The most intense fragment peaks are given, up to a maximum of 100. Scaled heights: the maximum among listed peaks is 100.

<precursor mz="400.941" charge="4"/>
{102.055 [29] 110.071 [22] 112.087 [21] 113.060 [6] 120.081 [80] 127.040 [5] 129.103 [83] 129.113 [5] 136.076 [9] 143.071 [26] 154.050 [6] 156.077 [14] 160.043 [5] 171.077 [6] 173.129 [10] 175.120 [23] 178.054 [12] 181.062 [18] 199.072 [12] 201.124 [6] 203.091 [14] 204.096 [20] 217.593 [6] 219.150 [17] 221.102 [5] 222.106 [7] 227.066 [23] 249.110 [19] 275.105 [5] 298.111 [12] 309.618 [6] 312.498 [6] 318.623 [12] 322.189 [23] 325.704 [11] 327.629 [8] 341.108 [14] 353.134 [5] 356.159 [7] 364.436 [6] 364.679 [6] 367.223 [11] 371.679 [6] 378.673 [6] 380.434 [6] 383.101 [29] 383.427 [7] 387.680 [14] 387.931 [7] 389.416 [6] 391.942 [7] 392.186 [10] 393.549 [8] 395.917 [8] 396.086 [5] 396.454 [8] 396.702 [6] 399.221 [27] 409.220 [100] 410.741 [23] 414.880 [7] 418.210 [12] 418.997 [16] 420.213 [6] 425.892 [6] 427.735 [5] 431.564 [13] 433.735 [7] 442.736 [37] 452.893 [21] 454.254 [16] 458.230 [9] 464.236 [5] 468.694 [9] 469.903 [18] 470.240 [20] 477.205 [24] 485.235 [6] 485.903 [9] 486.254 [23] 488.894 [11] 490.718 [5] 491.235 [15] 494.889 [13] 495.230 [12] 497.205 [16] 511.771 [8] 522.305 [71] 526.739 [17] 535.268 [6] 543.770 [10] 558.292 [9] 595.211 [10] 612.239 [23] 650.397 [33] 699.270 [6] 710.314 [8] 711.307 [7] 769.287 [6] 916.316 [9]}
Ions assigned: a1 at 102.055; immonium R-NH3 at 112.087; immonium F at 120.081; immonium R at 129.113; LS-CO internal at 173.129; y1 at 175.120; LS internal at 201.124; b2-H2O at 227.066; b4-H2O^2+ at 249.110; y2 at 322.189; y5^2+ at 325.704; b3-H2O at 341.108; y6-CH4SO^2+ at 367.223; y3-NH3 at 392.186; y6^2+ at 399.221; y3 at 409.220; y7-CH4SO^2+ at 410.741; y10^3+ at 414.880; y7-H2O^2+ at 433.735; y7^2+ at 442.736; y11^3+ at 452.893; y8-CH4SO^2+ at 454.254; y8^2+ at 486.254; y12^3+ at 491.235; b4-H2O at 497.205; y9-CH4SO^2+ at 511.771; y4 at 522.305; y9^2+ at 543.770; b5-H2O at 612.239; y5 at 650.397; b6-H2O at 699.270
Proposed peptide: EDNRDSSM[Oxidation]KLSFR
Conf.: near certain
Runners-up: nothing close
Modifications: oxidation on M8 | Share of listed intensity explained: 49% | Bond coverage: 12 of 12 | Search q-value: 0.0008 | Protein match: Chromogranin-A (CHGA, P10645) | Protein positions: 365-377 | Measured neutral mass: 1599.735 Da | Stretches of unproven order: none

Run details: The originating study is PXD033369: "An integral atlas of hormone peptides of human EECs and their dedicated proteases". The biological material was derived from Homo sapiens. Human ileum-derived organoids with doxycycline-inducible NEUROG3 were differentiated into enteroendocrine cells to study prohormone processing. CRISPR-Cas9 knockouts of hormone-processing proteases (PCSK1, PCSK2, PCSK1/PCSK2, CPE, CPB1 and others) were compared with parental and wild-type sibling clones by peptidomics of intracellular lysates and stimulated secretomes, in technical triplicates. Enzyme: none (no digestion step). Which instrument? Orbitrap Exploris 480.